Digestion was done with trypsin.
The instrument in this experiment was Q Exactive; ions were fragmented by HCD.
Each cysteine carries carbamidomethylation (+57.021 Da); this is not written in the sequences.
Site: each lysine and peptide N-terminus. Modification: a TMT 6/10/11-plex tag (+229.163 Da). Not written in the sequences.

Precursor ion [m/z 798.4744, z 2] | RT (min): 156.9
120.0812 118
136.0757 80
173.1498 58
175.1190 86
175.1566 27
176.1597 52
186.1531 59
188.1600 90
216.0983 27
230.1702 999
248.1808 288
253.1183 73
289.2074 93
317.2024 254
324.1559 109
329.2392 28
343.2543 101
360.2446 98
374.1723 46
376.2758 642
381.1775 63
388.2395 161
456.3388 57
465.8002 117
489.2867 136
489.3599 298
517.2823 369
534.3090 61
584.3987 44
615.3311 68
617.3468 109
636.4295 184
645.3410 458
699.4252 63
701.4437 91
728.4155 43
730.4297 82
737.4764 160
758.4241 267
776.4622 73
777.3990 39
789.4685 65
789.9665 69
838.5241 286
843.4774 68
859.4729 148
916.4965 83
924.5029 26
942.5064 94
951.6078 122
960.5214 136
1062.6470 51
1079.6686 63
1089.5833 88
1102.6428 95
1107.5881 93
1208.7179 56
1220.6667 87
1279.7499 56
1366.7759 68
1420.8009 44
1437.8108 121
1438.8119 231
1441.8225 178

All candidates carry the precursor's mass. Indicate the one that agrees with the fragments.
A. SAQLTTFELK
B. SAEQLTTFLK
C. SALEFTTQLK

SAEQLTTFLK, candidate B. A count of matched b and y ions gives 9 for A, 18 for B and 8 for C.

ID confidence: 99%
Fragment ions:
ion	m/z
y1	376.2758
y2	489.3599
y3	636.4295
y4	737.4764
y5	838.5241
y6	951.6078
y7	1079.6686
y8	1208.7179
y9	1279.7499
b1	317.2024
b2	388.2395
b3	517.2823
b4	645.3410
b5	758.4241
b6	859.4729
b7	960.5214
b8	1107.5881
b9	1220.6667
y7-NH3	1062.6470
b7-H2O	942.5064
b8-H2O	1089.5833
a1	289.2074
a2	360.2446
a3	489.2867
a4	617.3468
a5	730.4297
precursor-H2O²⁺	789.4685
precursor-NH3²⁺	789.9665
immonium F	120.0812
cleaved tag	230.1702